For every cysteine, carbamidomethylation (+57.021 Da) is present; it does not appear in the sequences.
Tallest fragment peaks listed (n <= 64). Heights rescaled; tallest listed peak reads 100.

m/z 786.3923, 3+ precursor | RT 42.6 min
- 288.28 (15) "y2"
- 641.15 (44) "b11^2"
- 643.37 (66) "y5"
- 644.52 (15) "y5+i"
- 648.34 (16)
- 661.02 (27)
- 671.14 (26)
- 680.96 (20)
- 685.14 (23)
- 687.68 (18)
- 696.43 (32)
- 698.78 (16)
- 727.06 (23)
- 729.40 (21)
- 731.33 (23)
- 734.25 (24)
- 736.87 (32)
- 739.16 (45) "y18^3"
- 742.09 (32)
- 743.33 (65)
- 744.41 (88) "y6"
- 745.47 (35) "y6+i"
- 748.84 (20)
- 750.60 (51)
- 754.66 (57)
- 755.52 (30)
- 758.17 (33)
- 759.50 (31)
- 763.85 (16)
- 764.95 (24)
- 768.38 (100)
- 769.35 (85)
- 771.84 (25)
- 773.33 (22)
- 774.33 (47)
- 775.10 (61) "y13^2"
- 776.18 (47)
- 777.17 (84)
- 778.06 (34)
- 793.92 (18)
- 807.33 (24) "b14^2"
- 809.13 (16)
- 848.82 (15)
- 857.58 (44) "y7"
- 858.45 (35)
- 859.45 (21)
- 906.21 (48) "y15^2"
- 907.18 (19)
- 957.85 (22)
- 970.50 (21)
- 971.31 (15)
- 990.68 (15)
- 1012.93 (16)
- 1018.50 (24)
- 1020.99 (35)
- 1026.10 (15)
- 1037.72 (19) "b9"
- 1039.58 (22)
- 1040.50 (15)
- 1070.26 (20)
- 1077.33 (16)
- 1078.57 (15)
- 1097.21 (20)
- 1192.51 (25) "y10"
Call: AAFEKFDLDKDGYITPEELR
Estimated probability: 0.99
PTMs: none
Formula: C107H161N25O35
Bonds covered: 10 of 19
Neutral mass: 2356.155 Da
Residues whose order the peaks leave open: F3-K5, F6-D7, L8-D9, G12-Y13, P16-E18, L19-R20

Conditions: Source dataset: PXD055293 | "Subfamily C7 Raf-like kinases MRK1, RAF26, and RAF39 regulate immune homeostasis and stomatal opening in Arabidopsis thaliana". Taxonomy: Arabidopsis thaliana. Conditions of this sample: extract: anti-GFP immunoprecipitation. Protease: trypsin. The measurements were made on Orbitrap Fusion. Fragment masses are of low resolution, good to about 0.5 m/z.